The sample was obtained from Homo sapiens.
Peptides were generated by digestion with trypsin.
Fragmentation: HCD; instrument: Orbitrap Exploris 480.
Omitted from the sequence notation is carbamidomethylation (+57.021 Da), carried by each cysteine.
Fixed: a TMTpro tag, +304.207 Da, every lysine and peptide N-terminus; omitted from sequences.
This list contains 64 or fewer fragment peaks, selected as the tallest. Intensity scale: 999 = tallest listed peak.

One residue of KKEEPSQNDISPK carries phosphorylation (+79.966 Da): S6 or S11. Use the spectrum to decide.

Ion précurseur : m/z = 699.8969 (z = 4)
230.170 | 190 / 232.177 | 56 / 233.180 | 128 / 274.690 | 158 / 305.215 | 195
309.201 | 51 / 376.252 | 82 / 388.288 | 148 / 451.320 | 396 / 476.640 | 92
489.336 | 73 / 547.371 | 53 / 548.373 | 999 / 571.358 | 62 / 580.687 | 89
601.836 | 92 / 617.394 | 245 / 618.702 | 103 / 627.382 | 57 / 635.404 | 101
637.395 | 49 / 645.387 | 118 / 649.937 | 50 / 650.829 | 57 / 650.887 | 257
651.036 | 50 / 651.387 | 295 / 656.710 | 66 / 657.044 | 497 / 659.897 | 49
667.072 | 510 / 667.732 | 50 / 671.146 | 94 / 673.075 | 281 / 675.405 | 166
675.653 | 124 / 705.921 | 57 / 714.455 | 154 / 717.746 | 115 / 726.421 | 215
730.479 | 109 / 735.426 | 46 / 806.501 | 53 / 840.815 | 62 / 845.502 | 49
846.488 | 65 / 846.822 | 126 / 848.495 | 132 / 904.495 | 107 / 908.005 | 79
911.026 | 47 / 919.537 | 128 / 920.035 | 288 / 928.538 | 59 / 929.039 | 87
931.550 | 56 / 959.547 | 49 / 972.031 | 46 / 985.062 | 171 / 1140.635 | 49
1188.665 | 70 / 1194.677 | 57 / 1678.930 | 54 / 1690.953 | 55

The modification must be on S11, not on S6, to fit b8^3 at 618.702, b9^3 at 657.044 and b9^2 at 985.062. The modification lies on S11, hence KKEEPSQNDIS(+79.97)PK.

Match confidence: 99%
Ion assignments:
* 274.690 = y2^2
* 305.215 = cleaved tag
* 309.201 = y3-H3PO4^2
* 451.320 = y1
* 476.640 = b4^3
* 548.373 = y2
* 580.687 = b7^3
* 617.394 = y3-H3PO4
* 618.702 = b8^3
* 649.937 = b3^2
* 657.044 = b9^3
* 675.405 = precursor-H3PO4^4
* 675.653 = precursor-H3PO4^4+i
* 714.455 = b4^2
* 730.479 = y4-H3PO4
* 806.501 = b6^2
* 845.502 = y5-H3PO4
* 959.547 = y6-H3PO4
* 985.062 = b9^2